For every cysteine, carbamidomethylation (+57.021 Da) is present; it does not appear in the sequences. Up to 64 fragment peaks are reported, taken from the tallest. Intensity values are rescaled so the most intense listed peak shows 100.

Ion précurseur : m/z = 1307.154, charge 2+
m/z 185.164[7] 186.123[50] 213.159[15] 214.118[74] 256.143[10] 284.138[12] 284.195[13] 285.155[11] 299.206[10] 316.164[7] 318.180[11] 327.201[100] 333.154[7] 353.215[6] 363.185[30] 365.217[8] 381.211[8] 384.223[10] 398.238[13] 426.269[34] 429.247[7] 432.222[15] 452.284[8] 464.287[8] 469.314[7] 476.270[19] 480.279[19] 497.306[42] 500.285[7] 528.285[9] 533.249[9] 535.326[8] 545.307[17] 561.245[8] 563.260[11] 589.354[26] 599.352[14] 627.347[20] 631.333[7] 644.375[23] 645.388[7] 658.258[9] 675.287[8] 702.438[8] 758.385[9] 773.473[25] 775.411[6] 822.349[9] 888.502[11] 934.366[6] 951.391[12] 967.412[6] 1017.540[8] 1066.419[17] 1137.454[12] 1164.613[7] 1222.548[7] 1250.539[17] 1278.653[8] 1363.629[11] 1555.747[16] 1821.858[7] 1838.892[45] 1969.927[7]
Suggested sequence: NVLVAFMPWGGYNFEDAILLSEK
Match probability: 99%
Calculated monoisotopic mass: 2612.2985 Da; Share of listed intensity explained: 70%; Cleavages seen: 16 of 22; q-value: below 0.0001; From protein: DNA-directed RNA polymerase subunit beta (rpoB, A0A0K2GAJ6); Protein positions: 807-829; Observed mass: 2612.293 Da
Peak identities:
m/z 185.164[7][internal-VL-CO] 186.123[50][a2] 213.159[15][internal-VL] 214.118[74][b2] 256.143[10][internal-PW-CO] 284.138[12][internal-PW] 284.195[13][internal-LVA] 285.155[11][unassigned] 299.206[10][a3] 316.164[7][unassigned] 318.180[11][internal-VAF] 327.201[100][b3] 333.154[7][unassigned] 353.215[6][unassigned] 363.185[30][y3] 365.217[8][unassigned] 381.211[8][unassigned] 384.223[10][unassigned] 398.238[13][unassigned] 426.269[34][b4] 429.247[7][unassigned] 432.222[15][unassigned] 452.284[8][unassigned] 464.287[8][unassigned] 469.314[7][a5] 476.270[19][y4] 480.279[19][b5-NH3] 497.306[42][b5] 500.285[7][unassigned] 528.285[9][unassigned] 533.249[9][unassigned] 535.326[8][unassigned] 545.307[17][unassigned] 561.245[8][internal-PWGGY] 563.260[11][unassigned] 589.354[26][y5] 599.352[14][unassigned] 627.347[20][b6-NH3] 631.333[7][unassigned] 644.375[23][b6] 645.388[7][unassigned] 658.258[9][unassigned] 675.287[8][internal-PWGGYN] 702.438[8][y6] 758.385[9][b7-NH3] 773.473[25][y7] 775.411[6][b7] 822.349[9][unassigned] 888.502[11][y8] 934.366[6][unassigned] 951.391[12][unassigned] 967.412[6][unassigned] 1017.540[8][y9] 1066.419[17][unassigned] 1137.454[12][unassigned] 1164.613[7][y10] 1222.548[7][unassigned] 1250.539[17][unassigned] 1278.653[8][y11] 1363.629[11][unassigned] 1555.747[16][y14] 1821.858[7][y16-NH3] 1838.892[45][y16] 1969.927[7][y17]

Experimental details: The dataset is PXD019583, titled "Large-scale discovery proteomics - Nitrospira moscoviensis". The sample comes from Nitrospira moscoviensis. Digestion protease: trypsin. Data acquired on Q Exactive.